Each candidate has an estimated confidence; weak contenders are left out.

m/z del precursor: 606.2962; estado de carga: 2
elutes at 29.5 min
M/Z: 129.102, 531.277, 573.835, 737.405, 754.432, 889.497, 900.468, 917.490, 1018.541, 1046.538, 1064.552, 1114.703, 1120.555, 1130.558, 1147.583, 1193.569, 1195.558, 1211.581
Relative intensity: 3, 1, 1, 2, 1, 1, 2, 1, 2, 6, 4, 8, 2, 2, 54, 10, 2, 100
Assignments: {"737.405": "b6-NH3", "754.432": "b6", "889.497": "a7", "900.468": "b7-NH3", "917.490": "b7", "1018.541": "a8", "1046.538": "b8", "1211.581": "precursor"}
Sequence: RRQEAIYEM(+15.99)
P(correct): 90%
Modifications: oxidation on M9
Elemental formula: C50H82N16O17S
Explained intensity: 57%
Protein: Neuroepithelial cell-transforming gene 1 protein (NET1, Q7Z628)
Species: Homo sapiens
Residues the ladder does not order: R1-I6

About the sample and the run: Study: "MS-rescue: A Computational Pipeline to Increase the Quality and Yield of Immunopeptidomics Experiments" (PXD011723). In terms of species, the sample is from Homo sapiens. Sample details: strain: Jurkat; material: cells; health: T-cell acute lymphoblastic leukemia; treatment: lysis with sodium deoxycholate; dose: 0.25% (w/v); extract: HLA class I immunoprecipitation (W6/32); fraction: pooled odd fractions. The samples were not digested with a protease. Spectrometer: Orbitrap Fusion Lumos.